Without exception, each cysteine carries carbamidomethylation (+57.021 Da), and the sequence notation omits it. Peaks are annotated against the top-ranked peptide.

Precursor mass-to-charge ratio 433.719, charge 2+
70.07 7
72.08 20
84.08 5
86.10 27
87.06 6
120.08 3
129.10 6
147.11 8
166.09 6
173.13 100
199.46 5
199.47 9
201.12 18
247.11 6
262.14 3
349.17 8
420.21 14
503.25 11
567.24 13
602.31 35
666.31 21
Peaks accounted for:
147.11: y1 +K
262.14: y2 +D
349.17: y3 +S
420.21: y4 +A
567.24: y5 +M(+15.99)
666.31: y6 +V
201.12: b2 +SI
129.10: y1-H2O
503.25: y5-CH4SO
602.31: y6-CH4SO
173.13: a2
247.11: int. VM(+15.99)
72.08: immonium V
84.08: immonium K-NH3
86.10: immonium L/I
Match: SIVM(+15.99)ASDK
Estimated confidence: confident, 99%
Other contenders: nothing close
Mods: oxidation on M4 | Bond coverage: 6 of 7 | Measured neutral mass: 865.423 Da | Stretches of unproven order: S1-I2

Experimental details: The biological source of the sample is Rattus norvegicus. Sample details: method: nanoLC-MS/MS, data-dependent acquisition, label-free. The protease used was trypsin.